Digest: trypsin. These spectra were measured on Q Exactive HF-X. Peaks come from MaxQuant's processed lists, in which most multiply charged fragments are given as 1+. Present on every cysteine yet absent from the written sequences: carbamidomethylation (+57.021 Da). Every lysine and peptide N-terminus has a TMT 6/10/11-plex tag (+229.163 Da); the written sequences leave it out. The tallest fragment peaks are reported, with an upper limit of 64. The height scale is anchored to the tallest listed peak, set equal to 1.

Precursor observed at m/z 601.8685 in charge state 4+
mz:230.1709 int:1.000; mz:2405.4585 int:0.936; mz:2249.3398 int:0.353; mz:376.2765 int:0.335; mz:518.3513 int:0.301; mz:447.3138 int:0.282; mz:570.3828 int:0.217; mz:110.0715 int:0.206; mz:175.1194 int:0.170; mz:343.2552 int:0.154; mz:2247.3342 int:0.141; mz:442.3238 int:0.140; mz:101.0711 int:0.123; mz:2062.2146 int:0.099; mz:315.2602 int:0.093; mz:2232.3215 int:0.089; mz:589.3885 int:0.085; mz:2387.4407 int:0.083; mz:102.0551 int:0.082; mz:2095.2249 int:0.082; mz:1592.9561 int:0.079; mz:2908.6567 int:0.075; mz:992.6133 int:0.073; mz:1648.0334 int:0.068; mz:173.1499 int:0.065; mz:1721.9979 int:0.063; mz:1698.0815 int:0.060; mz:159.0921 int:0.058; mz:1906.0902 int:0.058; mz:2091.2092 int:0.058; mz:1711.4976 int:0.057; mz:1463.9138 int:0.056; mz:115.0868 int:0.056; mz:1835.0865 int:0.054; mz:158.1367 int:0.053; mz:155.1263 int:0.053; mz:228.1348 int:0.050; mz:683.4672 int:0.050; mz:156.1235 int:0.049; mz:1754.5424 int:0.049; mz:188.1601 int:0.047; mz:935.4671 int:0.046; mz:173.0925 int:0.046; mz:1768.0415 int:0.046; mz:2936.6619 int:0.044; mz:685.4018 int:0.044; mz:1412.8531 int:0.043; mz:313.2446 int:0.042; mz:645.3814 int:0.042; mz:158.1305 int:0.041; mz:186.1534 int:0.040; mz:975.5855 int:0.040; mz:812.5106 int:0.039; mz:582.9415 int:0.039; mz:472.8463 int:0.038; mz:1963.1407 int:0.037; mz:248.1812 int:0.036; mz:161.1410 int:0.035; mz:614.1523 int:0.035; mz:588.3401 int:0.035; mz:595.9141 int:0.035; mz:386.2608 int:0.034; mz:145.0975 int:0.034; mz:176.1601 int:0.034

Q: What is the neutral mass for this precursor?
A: 2403.445 Da, found by subtracting 1.00728 from the m/z and multiplying the difference by 4.

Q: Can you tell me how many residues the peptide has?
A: Residues: 14.

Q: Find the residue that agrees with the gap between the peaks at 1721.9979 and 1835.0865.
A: The peaks are 113.0886 apart, matching leucine or isoleucine (L/I) with residue mass 113.0841.

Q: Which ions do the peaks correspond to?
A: 175.1194 [y1 +R]; 992.6133 [y6]; 1463.9138 [y8 +NK]; 1592.9561 [y9 +E]; 1721.9979 [y10 +E]; 1835.0865 [y11 +I]; 1963.1407 [y12 +Q]; 2062.2146 [y13 +V]; 343.2552 [b1 +I]; 442.3238 [b2 +V]; 570.3828 [b3 +Q]; 683.4672 [b4 +I]; 812.5106 [b5 +E]; 1412.8531 [b8 +ENK]; 975.5855 [y6-NH3]; 315.2602 [a1]; 101.0711 [immonium Q]; 102.0551 [immonium E]; 230.1709 [cleaved tag]

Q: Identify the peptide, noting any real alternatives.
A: IVQIEENKPYSLKR - firm, 99%

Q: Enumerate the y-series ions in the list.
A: y1, y6, y8, y9, y10, y11, y12 and y13.

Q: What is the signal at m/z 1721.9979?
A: m/z 1721.9979 is labelled y10, which refers to the last 10 residues (EENKPYSLKR), charge 1+.

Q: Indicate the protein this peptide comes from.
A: Zinc finger protein 292 (ZNF292, O60281), residues 2348 to 2361.